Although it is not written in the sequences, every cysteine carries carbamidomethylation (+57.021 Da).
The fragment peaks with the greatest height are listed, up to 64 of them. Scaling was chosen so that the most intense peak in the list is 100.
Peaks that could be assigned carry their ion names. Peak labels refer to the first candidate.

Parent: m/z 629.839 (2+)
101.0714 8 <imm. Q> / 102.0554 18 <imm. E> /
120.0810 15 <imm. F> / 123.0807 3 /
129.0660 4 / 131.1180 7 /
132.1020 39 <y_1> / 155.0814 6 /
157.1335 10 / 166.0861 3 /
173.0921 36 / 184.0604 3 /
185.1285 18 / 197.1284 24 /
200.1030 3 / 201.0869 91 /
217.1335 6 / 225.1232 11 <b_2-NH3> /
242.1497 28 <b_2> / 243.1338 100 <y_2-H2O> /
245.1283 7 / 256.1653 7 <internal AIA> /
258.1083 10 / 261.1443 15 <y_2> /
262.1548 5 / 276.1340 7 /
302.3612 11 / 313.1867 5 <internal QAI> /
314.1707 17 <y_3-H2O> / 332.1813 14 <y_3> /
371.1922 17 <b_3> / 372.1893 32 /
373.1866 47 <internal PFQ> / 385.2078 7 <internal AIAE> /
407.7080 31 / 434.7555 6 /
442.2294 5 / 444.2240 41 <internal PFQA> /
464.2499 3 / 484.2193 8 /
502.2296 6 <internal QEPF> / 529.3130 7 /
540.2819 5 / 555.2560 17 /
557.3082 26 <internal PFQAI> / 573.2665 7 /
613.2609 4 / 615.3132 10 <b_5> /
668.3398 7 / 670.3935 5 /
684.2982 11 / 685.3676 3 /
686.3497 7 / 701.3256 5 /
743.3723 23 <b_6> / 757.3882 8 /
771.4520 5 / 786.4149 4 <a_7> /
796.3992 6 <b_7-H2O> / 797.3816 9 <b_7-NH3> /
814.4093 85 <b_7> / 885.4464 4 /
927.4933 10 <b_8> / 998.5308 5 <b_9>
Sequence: IQEPFQAIAEL (0.99)
Modified residues: none; Calculated mass: 1257.6605 Da; Measured neutral mass: 1257.663 Da

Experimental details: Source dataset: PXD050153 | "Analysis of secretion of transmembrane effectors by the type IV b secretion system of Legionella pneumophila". Species sampled: Legionella pneumophila. Cleaved with trypsin. MS2 spectra: HCD, acquired on Q Exactive.